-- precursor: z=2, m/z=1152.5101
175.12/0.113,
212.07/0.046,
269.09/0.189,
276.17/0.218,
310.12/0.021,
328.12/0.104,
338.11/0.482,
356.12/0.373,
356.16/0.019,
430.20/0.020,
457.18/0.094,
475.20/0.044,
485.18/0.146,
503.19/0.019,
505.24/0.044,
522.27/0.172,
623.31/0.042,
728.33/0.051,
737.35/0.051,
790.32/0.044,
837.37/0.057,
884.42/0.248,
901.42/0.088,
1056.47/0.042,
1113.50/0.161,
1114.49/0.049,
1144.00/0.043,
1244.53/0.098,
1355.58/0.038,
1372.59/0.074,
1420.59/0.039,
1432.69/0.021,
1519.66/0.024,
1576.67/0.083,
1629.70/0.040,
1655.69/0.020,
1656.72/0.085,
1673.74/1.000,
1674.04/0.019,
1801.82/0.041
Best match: GN(-17.03)GGSFKPGFQMGGDFNTPSYR (70%) or something unlisted (30%)
Marked peaks: 1673.74 = y15 | 338.11 = b5-H2O | 356.12 = b5 | 884.42 = y7 | 276.17 = int. FK | 269.09 = b4 | 522.27 = y4 | 1113.50 = y10 | 485.18 = b6-H2O | 175.12 = y1 | 328.12 = a5 | 1244.53 = y11 | 901.42 = y16++ | 1656.72 = y15-NH3 | 1576.67 = y14 | 1372.59 = y12 | 837.37 = y15++ | 728.33 = b8 | 737.35 = y6 | 212.07 = b3 | 505.24 = y4-NH3 | 475.20 = a6 | 1144.00 = parent-NH3++ | 1056.47 = y9 | 623.31 = y5 | 1801.82 = y16 | 1420.59 = b15 | 1355.58 = y12-NH3 | 1519.66 = y13 | 430.20 = int. PGFQ | 503.19 = b6

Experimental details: The sample under study is from Phaeodactylum tricornutum. Conditions of this sample: material: cells. Digestion enzyme: trypsin. MS used: Q Exactive Plus.